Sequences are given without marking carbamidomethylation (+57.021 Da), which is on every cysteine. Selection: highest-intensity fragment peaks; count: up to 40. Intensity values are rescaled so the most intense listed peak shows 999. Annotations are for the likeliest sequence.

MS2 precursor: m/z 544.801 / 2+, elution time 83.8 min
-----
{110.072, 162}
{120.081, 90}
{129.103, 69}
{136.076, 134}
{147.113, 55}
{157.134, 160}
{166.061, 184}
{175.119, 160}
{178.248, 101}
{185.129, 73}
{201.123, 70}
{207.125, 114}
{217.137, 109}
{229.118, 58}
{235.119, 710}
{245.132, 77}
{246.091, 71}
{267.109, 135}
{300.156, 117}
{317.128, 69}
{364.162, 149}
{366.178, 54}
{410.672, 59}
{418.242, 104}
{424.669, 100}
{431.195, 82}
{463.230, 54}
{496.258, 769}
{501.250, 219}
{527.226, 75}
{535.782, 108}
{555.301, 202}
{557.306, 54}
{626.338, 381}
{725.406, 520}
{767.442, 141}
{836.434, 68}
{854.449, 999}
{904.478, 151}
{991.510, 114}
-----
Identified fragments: no ion series assigned
Peptide matches: unassigned

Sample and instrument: Organism of origin: Moorella thermoacetica ATCC 39073. Recorded for this sample: strain: ATCC 39073. Proteolysis was carried out with trypsin. Instrument: Orbitrap Fusion Lumos; fragmentation: HCD.